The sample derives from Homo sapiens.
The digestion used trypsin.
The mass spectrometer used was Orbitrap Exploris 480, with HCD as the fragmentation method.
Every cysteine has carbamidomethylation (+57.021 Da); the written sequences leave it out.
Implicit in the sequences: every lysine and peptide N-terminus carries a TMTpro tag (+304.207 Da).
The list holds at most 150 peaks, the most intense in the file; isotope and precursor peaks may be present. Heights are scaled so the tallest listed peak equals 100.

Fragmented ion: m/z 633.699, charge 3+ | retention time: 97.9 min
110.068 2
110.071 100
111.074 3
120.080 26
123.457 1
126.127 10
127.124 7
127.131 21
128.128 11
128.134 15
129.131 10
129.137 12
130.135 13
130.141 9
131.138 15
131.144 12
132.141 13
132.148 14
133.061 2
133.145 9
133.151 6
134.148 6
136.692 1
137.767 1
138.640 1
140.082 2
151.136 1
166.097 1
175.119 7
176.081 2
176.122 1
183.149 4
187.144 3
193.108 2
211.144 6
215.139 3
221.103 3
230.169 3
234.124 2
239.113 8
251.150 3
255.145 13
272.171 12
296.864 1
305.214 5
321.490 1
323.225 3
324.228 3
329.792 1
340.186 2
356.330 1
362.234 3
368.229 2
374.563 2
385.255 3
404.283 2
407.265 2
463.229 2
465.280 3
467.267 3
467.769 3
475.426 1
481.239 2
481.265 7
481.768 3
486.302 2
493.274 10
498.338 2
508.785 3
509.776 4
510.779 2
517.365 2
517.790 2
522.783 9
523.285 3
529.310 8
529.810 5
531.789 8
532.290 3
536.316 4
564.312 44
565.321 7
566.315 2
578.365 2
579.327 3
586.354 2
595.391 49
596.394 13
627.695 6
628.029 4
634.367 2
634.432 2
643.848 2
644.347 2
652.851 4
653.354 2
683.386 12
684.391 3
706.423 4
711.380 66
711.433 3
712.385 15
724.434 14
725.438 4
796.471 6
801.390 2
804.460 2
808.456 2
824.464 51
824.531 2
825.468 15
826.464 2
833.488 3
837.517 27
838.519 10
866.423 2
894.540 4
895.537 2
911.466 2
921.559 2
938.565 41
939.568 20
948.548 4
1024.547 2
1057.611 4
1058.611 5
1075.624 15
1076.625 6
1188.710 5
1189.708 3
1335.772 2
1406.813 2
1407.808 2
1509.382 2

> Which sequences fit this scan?
1. GMAFLHTLEPLIPR (confidence 0.99)

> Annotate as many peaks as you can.
- imm H, 110.071
- imm H iso1, 111.074
- imm F, 120.080
- reporter, 126.127
- reporter, 127.124
- reporter, 127.131
- reporter, 128.128
- reporter, 128.134
- reporter, 129.131
- reporter, 129.137
- reporter, 130.135
- reporter, 130.141
- reporter, 131.138
- reporter, 131.144
- reporter, 132.141
- reporter, 132.148
- reporter, 133.145
- reporter, 133.151
- reporter, 134.148
- y_1, 175.119
- y_1 iso1, 176.122
- PL-CO internal, 183.149
- TL-CO internal, 187.144
- PL internal, 211.144
- TL internal, 215.139
- HT-H2O internal, 221.103
- HT internal, 239.113
- LH internal, 251.150
- y_2-NH3, 255.145
- y_2, 272.171
- cleaved tag, 305.214
- PLI internal, 324.228
- LEP internal, 340.186
- b_1, 362.234
- y_3-NH3, 368.229
- y_3, 385.255
- a_2, 465.280
- HTLE internal, 481.239
- b_6++, 481.265
- b_6++ iso1, 481.768
- b_2, 493.274
- y_4, 498.338
- b_7-H2O++, 522.783
- b_7-H2O++ iso1, 523.285
- y_9-H2O++, 529.310
- y_9-H2O++ iso1, 529.810
- b_7++, 531.789
- b_7++ iso1, 532.290
- a_3, 536.316
- b_3, 564.312
- y_5-NH3, 578.365
- b_8-H2O++, 579.327
- y_5, 595.391
- y_5 iso1, 596.394
- precursor-H2O+++, 627.695
- precursor-H2O+++ iso1, 628.029
- b_9-H2O++, 643.848
- b_9-H2O++ iso1, 644.347
- b_9++, 652.851
- b_9++ iso1, 653.354
- a_4, 683.386
- a_4 iso1, 684.391
- y_6-H2O, 706.423
- b_4, 711.380
- b_4 iso1, 712.385
- y_6, 724.434
- y_6 iso1, 725.438
- a_5, 796.471
- b_5, 824.464
- b_5 iso1, 825.468
- y_7, 837.517
- y_7 iso1, 838.519
- y_8, 938.565
- y_8 iso1, 939.568
- y_9-H2O, 1057.611
- y_9-H2O iso1, 1058.611
- y_9, 1075.624
- y_9 iso1, 1076.625
- y_10, 1188.710
- y_10 iso1, 1189.708
- y_11, 1335.772
- y_12, 1406.813
- y_12 iso1, 1407.808

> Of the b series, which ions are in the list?
b1, b2, b3, b4, b5, b6, b7 and b9.

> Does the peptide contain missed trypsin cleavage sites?
None present.

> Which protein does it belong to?
Scaffold protein ILK (ILK, Q13418), residues 304 to 317.